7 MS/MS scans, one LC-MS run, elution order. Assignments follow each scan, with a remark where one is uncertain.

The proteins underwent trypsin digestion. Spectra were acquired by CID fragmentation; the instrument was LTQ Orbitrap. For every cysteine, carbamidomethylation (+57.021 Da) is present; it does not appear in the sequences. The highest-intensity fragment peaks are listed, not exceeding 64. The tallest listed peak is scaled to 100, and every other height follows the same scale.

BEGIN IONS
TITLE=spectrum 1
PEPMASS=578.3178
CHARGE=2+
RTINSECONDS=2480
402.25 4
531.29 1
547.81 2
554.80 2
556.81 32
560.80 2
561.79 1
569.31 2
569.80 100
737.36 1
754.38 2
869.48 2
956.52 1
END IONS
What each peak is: 402.25 = y3 | 531.29 = y4 | 869.48 = y7 | 956.52 = y8 | 754.38 = b6 | 737.36 = b6-17 | 569.31 = precursor-18^2+ | 569.80 = precursor-17^2+
Call: (carb)-RSPQLENLR
Estimated confidence: 0.70

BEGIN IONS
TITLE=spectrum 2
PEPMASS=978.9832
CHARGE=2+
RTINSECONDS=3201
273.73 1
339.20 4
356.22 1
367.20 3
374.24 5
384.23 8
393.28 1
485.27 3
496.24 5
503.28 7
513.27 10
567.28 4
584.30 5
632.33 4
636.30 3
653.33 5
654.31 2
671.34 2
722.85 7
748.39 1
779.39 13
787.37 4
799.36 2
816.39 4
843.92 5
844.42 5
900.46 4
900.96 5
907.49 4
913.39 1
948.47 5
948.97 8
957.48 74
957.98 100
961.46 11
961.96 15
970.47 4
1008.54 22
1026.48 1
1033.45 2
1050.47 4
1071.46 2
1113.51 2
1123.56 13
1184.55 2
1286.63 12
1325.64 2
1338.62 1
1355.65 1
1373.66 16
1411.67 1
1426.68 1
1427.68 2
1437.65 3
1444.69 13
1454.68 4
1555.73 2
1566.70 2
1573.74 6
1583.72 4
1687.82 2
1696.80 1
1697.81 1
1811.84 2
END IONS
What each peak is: 374.24 = y3 | 503.28 = y4 | 632.33 = y5 | 779.39 = y6 | 907.49 = y7 | 1008.54 = y8 | 1123.56 = y9 | 1286.63 = y10 | 1373.66 = y11 | 1444.69 = y12 | 722.85 = y12^2+ | 1573.74 = y13 | 787.37 = y13^2+ | 843.92 = y14^2+ | 900.46 = y15^2+ | 384.23 = b3 | 513.27 = b4 | 584.30 = b5 | 671.34 = b6 | 1050.47 = b9 | 1325.64 = b11 | 1454.68 = b12 | 1583.72 = b13 | 1696.80 = b14 | 485.27 = y4-18 | 1355.65 = y11-18 | 1426.68 = y12-18 | 1427.68 = y12-17 | 1555.73 = y13-18 | 367.20 = b3-17 | 496.24 = b4-17 | 567.28 = b5-17 | 653.33 = b6-18 | 654.31 = b6-17 | 816.39 = b7-18 | 1033.45 = b9-17 | 1437.65 = b12-17 | 1566.70 = b13-17 | 970.47 = precursor-17^2+ | 356.22 = int(ILE) | 844.42 = y14^2+ 13C | 900.96 = y15^2+ 13C | 1697.81 = b14 13C
Call: (carb)-NILEASYDTKFEEINK
Estimated confidence: 0.60

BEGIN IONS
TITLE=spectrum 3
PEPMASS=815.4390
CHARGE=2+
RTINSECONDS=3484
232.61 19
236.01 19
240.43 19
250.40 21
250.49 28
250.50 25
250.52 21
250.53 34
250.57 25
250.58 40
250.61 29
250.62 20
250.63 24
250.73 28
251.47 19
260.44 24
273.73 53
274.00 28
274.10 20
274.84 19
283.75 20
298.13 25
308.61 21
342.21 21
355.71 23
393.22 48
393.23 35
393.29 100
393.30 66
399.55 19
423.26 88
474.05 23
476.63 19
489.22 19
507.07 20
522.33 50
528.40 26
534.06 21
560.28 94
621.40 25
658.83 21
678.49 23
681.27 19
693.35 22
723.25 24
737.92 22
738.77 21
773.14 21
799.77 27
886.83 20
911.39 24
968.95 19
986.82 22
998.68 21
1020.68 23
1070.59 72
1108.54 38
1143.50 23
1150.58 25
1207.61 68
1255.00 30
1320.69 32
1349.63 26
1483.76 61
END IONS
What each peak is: 423.26 = y3 | 522.33 = y4 | 621.40 = y5 | 1070.59 = y9 | 560.28 = b4 | 1108.54 = b9 | 1207.61 = b10 | 1320.69 = b11 | 1483.76 = b12
Call: (carb)-QFQLSAQYVVLYK
Estimated confidence: 0.90
Calculated monoisotopic mass: 1628.8562 Da | Mass error: +4.4 ppm | Residues whose order the peaks leave open: Q1-L4, S5-Y8

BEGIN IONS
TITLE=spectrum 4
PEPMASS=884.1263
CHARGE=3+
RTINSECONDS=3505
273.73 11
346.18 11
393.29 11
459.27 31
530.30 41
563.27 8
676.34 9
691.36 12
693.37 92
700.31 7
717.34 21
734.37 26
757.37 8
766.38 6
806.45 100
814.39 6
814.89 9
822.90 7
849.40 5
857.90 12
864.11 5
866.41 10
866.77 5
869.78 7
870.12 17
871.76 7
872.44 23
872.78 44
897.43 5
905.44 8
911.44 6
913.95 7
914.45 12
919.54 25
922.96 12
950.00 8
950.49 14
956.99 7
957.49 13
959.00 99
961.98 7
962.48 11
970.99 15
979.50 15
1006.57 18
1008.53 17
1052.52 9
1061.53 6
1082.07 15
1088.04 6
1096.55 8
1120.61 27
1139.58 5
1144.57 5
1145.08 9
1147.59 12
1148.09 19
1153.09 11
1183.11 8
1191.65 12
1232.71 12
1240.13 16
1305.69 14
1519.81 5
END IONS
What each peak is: 346.18 = y3 | 459.27 = y4 | 530.30 = y5 | 693.37 = y6 | 806.45 = y7 | 919.54 = y8 | 1006.57 = y9 | 1120.61 = y10 | 1191.65 = y11 | 1305.69 = y12 | 1519.81 = y14 | 959.00 = y17^2+ | 1008.53 = y18^2+ | 1082.07 = y19^2+ | 1147.59 = y20^2+ | 1183.11 = y21^2+ | 1240.13 = y22^2+ | 734.37 = b6 | 822.90 = b14^2+ | 866.41 = b15^2+ | 922.96 = b16^2+ | 979.50 = b17^2+ | 1096.55 = b19^2+ | 1153.09 = b20^2+ | 676.34 = y6-17 | 950.00 = y17-18^2+ | 950.49 = y17-17^2+ | 717.34 = b6-17 | 814.39 = b7-17 | 757.37 = b13-17^2+ | 857.90 = b15-17^2+ | 913.95 = b16-18^2+ | 914.45 = b16-17^2+ | 970.99 = b17-17^2+ | 1052.52 = b18-17^2+ | 1088.04 = b19-17^2+ | 1144.57 = b20-17^2+ | 1145.08 = b20-17^2+ 13C | 1148.09 = y20^2+ 13C
Call: (carb)-KNAMFVPHYTLNANSIIYALNGR
Estimated confidence: 0.85
Calculated monoisotopic mass: 2649.3486 Da | Mass error: +3.2 ppm | Residues whose order the peaks leave open: P7-Y9, T10-L11, N21-R23

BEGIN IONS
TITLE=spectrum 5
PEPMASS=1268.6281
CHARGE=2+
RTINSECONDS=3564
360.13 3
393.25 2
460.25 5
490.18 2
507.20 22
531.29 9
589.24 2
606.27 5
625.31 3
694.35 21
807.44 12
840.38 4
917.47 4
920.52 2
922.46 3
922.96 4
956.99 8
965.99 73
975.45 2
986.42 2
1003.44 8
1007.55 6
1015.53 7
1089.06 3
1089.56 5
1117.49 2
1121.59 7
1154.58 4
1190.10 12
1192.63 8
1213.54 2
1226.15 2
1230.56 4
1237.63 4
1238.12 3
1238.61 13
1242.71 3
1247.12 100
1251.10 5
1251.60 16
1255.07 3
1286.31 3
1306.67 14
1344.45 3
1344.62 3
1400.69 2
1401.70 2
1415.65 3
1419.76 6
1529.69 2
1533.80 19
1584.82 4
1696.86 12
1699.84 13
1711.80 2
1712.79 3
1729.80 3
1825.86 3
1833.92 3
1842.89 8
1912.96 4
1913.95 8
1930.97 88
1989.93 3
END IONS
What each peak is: 531.29 = y4 | 694.35 = y5 | 807.44 = y6 | 1121.59 = y9 | 1729.80 = b17 | 1842.89 = b18 | 1015.53 = y18-18^2+ | 1711.80 = b17-18 | 1712.79 = b17-17 | 1825.86 = b18-17
Call: (carb)-DSDAGDAGKALEELRASLYNEIR
Estimated confidence: 0.40

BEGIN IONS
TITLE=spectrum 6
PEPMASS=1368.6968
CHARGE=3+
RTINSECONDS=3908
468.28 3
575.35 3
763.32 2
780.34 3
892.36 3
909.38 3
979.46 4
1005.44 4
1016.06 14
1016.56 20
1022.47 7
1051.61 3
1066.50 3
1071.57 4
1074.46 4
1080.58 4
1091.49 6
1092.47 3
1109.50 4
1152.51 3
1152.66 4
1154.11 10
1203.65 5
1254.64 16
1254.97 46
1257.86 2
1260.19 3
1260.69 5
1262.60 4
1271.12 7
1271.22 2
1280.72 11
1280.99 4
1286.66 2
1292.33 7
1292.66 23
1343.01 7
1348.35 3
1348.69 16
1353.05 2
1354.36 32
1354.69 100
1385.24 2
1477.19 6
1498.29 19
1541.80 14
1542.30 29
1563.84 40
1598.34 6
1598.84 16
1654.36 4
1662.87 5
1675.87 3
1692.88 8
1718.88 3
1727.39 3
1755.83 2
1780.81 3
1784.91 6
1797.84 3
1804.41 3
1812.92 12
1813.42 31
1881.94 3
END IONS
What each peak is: 575.35 = y5 | 1051.61 = y9 | 1152.66 = y10 | 1280.72 = y12 | 1563.84 = y15 | 1692.88 = y16 | 1016.06 = y19^2+ | 1080.58 = y20^2+ | 1154.11 = y21^2+ | 1203.65 = y22^2+ | 1260.19 = y23^2+ | 1385.24 = y25^2+ | 1498.29 = y27^2+ | 1541.80 = y28^2+ | 1598.34 = y29^2+ | 1662.87 = y30^2+ | 1727.39 = y31^2+ | 1812.92 = y33^2+ | 1254.64 = y34^3+ | 1292.33 = y35^3+ | 780.34 = b6 | 909.38 = b7 | 1022.47 = b8 | 1109.50 = b9 | 1797.84 = b15 | 1271.12 = b21^2+ | 1071.57 = y20-18^2+ | 1654.36 = y30-17^2+ | 1718.88 = y31-17^2+ | 1804.41 = y33-17^2+ | 763.32 = b6-17 | 892.36 = b7-17 | 1005.44 = b8-17 | 1091.49 = b9-18 | 1092.47 = b9-17 | 1780.81 = b15-17 | 1262.60 = b21-17^2+ | 468.28 = int(EPLK) | 1016.56 = y19^2+ 13C | 1254.97 = y34^3+ 13C | 1260.69 = y23^2+ 13C | 1292.66 = y35^3+ 13C | 1542.30 = y28^2+ 13C | 1598.84 = y29^2+ 13C | 1813.42 = y33^2+ 13C
Call: (carb)-WLHGNEELSPESYLVFEPLKEPGEGATTYLVTSVLR
Estimated confidence: 0.55

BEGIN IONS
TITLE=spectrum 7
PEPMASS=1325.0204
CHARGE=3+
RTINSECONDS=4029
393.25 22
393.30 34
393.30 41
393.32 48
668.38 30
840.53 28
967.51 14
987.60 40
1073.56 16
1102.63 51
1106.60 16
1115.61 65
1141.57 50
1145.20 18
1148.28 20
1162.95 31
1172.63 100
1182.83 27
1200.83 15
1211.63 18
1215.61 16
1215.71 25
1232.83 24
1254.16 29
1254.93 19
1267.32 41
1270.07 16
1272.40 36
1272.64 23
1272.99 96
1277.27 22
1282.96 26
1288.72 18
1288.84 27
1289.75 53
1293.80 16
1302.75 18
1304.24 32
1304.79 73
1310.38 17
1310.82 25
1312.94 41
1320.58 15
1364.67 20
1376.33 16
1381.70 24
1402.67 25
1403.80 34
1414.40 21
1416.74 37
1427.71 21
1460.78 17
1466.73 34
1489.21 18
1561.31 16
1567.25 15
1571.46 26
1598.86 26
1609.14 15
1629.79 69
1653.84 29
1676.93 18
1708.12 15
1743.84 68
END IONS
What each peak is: no ion series assigned
Call: unassigned